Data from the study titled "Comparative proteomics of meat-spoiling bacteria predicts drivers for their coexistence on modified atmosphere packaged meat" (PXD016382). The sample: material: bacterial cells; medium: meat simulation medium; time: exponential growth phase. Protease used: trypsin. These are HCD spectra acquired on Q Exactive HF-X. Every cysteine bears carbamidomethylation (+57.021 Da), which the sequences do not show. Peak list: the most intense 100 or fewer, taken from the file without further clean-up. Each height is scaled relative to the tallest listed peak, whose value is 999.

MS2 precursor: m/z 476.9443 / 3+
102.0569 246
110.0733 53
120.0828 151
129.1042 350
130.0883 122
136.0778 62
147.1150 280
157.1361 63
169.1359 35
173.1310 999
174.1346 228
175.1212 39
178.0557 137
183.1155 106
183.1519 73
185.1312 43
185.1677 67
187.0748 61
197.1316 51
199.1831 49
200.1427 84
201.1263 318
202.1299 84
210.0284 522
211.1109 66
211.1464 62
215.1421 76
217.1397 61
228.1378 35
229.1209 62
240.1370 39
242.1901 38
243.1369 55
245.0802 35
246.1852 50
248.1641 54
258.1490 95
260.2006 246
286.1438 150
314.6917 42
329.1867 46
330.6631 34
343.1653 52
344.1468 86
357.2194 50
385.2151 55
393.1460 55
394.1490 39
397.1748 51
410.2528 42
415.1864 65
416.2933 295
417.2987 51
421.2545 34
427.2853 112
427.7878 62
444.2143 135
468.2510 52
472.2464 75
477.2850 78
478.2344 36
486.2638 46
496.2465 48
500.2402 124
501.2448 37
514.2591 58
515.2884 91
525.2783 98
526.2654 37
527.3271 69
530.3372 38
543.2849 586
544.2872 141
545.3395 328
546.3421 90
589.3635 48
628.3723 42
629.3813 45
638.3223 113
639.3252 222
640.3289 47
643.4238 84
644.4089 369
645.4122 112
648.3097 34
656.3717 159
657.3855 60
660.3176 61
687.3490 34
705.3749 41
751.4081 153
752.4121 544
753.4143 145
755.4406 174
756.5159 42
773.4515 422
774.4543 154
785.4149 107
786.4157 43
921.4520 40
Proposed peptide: AKEDVIEVEGVIK, probability 99%
Modified residues: none
Mass error: +16.7 ppm
Protein's organism: Brochothrix thermosphacta
Neutral mass: 1427.811 Da
Identified fragments:
102.0569: immonium E
129.1042: y1-H2O+
130.0883: y1-NH3+
147.1150: y1+
183.1155: b2-NH3+
200.1427: b2+
242.1901: y2-H2O+
260.2006: y2+
286.1438: VEG internal
329.1867: b3+
385.2151: VEGV internal
415.1864: EVEG internal
416.2933: y4+
417.2987: y4+ isotope
444.2143: b4+
472.2464: KEDV internal
515.2884: a5+
525.2783: b5-H2O+
527.3271: y5-H2O+
543.2849: b5+
544.2872: b5+ isotope
545.3395: y5+
546.3421: y5+ isotope
628.3723: a6+
644.4089: y6+
645.4122: y6+ isotope
656.3717: b6+
755.4406: y7-H2O+
773.4515: y7+
774.4543: y7+ isotope
785.4149: b7+
786.4157: b7+ isotope